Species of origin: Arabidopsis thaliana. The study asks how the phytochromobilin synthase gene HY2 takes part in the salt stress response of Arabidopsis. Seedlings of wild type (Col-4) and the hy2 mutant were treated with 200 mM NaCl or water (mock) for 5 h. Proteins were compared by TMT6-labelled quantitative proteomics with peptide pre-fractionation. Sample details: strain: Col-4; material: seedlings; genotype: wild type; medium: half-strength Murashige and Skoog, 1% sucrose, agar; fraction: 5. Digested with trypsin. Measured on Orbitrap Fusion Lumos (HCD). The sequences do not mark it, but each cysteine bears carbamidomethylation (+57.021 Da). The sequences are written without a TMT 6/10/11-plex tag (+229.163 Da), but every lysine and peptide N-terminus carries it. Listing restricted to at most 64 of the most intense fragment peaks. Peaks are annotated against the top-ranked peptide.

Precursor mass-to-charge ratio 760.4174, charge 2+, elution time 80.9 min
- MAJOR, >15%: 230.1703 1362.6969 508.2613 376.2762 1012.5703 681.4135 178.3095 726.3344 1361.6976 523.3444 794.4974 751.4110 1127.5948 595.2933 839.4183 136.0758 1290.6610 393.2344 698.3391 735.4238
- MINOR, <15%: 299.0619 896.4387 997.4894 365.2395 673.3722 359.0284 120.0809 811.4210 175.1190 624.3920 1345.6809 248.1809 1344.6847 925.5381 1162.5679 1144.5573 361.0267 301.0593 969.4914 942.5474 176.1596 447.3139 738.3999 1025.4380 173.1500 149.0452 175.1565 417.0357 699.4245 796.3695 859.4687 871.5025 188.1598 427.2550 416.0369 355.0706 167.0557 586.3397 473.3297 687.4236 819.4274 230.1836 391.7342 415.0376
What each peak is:
376.2762  y1+
523.3444  y2+
624.3920  y3+
681.4135  y4+
794.4974  y5+
925.5381  y6+
1012.5703  y7+
1127.5948  y8+
393.2344  b1+
508.2613  b2+
595.2933  b3+
726.3344  b4+
839.4183  b5+
896.4387  b6+
997.4894  b7+
1144.5573  b8+
365.2395  a1+
698.3391  a4+
811.4210  a5+
969.4914  a7+
751.4110  p-H2O++
120.0809  immonium F
136.0758  immonium Y
230.1703  whole tag
First choice: YDSMLGTFK
Chance of being right: 0.99
Molecular formula: C64[13C]8H112N12[15N]2O19S
Monoisotopic mass: 1518.8158 Da
Mass error: +2.9 ppm
Explained intensity: 60%